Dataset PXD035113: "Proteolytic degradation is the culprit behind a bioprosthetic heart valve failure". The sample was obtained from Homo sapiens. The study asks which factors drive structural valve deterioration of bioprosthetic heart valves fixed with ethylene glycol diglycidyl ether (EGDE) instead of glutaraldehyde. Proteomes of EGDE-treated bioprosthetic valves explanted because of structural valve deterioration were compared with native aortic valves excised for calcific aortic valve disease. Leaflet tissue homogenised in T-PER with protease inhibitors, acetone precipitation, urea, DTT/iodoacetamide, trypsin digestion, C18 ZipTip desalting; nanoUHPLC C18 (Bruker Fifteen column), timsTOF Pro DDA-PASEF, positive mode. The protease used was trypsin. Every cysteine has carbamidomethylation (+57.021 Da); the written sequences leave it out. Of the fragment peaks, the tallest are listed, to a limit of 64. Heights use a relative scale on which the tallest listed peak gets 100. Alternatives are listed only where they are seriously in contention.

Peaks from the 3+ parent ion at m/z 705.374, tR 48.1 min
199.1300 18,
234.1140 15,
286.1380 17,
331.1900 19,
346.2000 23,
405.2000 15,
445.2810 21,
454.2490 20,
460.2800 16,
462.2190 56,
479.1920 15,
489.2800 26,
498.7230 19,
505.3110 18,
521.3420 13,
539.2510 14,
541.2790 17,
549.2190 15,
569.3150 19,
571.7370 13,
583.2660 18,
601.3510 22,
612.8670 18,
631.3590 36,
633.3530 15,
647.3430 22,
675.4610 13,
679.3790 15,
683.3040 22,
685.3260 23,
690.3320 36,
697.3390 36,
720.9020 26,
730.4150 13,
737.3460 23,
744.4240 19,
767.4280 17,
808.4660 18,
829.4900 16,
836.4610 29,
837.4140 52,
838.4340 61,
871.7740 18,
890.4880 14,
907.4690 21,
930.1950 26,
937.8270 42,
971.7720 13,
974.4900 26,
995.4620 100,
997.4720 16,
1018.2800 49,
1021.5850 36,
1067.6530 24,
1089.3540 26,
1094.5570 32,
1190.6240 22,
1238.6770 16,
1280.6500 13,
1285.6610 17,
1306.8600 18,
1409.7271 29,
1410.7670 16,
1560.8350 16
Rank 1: YILDFIAALVSAFDIGEEK
Probability correct: 0.90
Theoretical neutral mass: 2113.0983 Da
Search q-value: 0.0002
From protein: Collagen alpha-1(XII) chain (COL12A1, Q99715)
Protein's organism: Homo sapiens
Residues the ladder does not order: Y1-A7, A8-L9, S11-A12, D14-I15, E17-K19
Peak identities:
- y3, 405.20
- y4, 462.22
- y10-NH3 2+, 539.25
- y6, 690.33
- a7, 808.47
- b7, 836.46
- y7, 837.41
- y9, 995.46
- y10, 1094.56